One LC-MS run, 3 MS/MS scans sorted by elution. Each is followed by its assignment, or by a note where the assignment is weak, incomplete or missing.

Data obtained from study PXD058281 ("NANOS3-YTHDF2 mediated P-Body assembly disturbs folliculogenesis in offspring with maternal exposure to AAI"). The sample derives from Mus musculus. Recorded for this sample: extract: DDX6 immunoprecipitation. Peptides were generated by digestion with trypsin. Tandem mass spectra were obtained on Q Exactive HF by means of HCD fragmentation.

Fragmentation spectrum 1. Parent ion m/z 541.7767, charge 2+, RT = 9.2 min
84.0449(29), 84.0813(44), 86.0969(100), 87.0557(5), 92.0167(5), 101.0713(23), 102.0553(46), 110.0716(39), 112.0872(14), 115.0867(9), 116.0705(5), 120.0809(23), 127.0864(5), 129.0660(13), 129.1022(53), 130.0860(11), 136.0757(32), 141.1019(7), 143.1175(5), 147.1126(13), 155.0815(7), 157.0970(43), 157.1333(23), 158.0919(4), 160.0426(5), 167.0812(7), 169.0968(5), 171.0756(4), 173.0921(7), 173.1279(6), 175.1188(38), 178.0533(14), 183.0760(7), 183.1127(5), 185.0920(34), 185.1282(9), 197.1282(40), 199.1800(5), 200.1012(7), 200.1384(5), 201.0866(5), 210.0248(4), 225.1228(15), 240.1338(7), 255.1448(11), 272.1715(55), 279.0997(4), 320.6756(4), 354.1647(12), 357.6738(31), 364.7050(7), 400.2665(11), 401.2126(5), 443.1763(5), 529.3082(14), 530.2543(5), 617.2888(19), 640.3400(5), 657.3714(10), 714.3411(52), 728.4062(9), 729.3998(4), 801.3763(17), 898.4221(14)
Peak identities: y1 = 175.12 | y2 = 272.17 | y3 = 401.21 | y4 = 530.25 | y5 = 617.29 | y6 = 714.34 | y6++ = 357.67 | y7 = 801.38 | y8 = 898.42 | b2 = 185.13 | y1-NH3 = 158.09 | y2-NH3 = 255.14 | a2 = 157.13 | internal PSEE = 443.18 | immonium E-H2O = 84.04 | immonium L/I = 86.10 | immonium E = 102.06 | immonium R-NH3 = 112.09
Candidate: LAPSPSEEPR
Confidence: 99%
Monoisotopic mass: 1081.5404 Da | Explained intensity: 44% | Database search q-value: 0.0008 | Residues the ladder does not order: L1-A2

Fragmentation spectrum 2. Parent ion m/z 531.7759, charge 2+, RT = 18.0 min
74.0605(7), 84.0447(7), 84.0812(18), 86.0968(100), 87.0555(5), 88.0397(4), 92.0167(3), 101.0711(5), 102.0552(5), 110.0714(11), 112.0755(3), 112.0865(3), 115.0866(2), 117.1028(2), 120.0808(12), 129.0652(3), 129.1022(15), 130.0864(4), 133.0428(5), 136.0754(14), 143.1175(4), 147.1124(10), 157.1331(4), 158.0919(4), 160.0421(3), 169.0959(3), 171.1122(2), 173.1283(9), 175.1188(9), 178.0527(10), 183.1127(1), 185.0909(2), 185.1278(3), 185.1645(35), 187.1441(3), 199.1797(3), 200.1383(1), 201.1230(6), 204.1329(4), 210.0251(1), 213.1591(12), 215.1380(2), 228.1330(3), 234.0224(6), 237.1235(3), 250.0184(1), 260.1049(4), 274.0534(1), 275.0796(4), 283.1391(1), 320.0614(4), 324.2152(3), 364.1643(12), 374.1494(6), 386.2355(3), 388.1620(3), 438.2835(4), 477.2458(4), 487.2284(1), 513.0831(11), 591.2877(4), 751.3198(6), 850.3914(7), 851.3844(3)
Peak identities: y1 = 147.11 | y2 = 204.13 | y3 = 364.16 | y4 = 477.25 | y5 = 591.29 | y6 = 751.32 | y7 = 850.39 | b2 = 213.16 | y1-H2O = 129.10 | y1-NH3 = 130.09 | a2 = 185.16 | internal NL-CO = 200.14 | internal NL = 228.13 | internal VC[Carbamidomethyl] = 260.10 | internal C[Carbamidomethyl]N = 275.08 | internal VC[Carbamidomethyl]N = 374.15 | internal C[Carbamidomethyl]NL = 388.16 | internal IVC[Carbamidomethyl]N = 487.23 | immonium K-NH3 = 84.08 | immonium L/I = 86.10 | immonium N = 87.06 | immonium C(cam) = 133.04
Candidate: VIVC[Carbamidomethyl]NLC[Carbamidomethyl]GK
Confidence: 99%
Monoisotopic mass: 1061.5362 Da | Explained intensity: 58% | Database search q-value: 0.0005 | Residues the ladder does not order: V1-I2

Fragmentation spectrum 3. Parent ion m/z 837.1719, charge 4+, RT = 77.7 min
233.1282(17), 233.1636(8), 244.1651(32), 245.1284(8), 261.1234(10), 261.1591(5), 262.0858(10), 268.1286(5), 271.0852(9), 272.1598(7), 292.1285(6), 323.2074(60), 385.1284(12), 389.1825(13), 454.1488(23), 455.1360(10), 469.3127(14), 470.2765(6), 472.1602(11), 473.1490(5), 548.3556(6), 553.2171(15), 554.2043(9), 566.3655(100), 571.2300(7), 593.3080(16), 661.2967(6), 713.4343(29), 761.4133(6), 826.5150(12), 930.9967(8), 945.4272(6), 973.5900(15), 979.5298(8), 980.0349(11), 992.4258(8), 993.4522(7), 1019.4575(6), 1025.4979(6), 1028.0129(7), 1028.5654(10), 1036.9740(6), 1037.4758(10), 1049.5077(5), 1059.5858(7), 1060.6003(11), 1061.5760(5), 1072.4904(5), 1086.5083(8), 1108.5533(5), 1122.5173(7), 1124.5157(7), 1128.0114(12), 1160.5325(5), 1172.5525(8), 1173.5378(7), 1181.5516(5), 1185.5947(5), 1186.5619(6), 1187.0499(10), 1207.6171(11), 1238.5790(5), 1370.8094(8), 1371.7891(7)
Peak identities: nothing assigned
Candidate: unassigned